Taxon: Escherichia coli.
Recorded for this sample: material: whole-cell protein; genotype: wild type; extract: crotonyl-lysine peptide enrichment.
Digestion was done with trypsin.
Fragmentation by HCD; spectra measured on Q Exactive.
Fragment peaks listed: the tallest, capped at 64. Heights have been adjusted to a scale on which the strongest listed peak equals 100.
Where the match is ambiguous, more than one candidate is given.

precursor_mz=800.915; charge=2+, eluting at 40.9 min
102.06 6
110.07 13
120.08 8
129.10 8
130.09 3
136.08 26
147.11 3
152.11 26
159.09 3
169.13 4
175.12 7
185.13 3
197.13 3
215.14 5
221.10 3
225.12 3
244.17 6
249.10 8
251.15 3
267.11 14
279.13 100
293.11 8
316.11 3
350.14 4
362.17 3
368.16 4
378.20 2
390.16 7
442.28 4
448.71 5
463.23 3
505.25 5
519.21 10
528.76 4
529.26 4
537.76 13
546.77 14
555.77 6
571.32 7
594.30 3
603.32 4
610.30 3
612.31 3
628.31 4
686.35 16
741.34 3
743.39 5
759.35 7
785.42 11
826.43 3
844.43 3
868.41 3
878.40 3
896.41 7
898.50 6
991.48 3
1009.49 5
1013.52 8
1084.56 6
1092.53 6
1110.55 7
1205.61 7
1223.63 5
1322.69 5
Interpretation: EHTLFMHLTLVPY
Match confidence: confident
Not ruled out: nothing close
Formula: C76H113N17O19S; Explained intensity: 62%; Cleavages seen: 9 of 12; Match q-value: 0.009; Protein: CTP synthase (pyrG, P0A7E7); Taxon: Escherichia coli; Precursor neutral mass: 1599.815 Da; Peptide ends: one end was not made by the enzyme
Labelled peaks: 279.13 -> y2+; 378.20 -> y3+; 267.11 -> b2+; 368.16 -> b3+; 628.31 -> b5+; 759.35 -> b6+; 896.41 -> b7+; 448.71 -> b7++; 1009.49 -> b8+; 505.25 -> b8++; 1110.55 -> b9+; 555.77 -> b9++; 1223.63 -> b10+; 1322.69 -> b11+; 249.10 -> b2-H2O+; 350.14 -> b3-H2O+; 463.23 -> b4-H2O+; 610.30 -> b5-H2O+; 741.34 -> b6-H2O+; 878.40 -> b7-H2O+; 991.48 -> b8-H2O+; 1092.53 -> b9-H2O+; 546.77 -> b9-H2O++; 1205.61 -> b10-H2O+; 603.32 -> b10-H2O++; 102.06 -> a1+; 868.41 -> a7+; 169.13 -> int. VP-CO; 197.13 -> int. VP; 215.14 -> int. TL; 251.15 -> int. HL; 529.26 -> int. LFMH; 110.07 -> H immonium; 120.08 -> F immonium; 136.08 -> Y immonium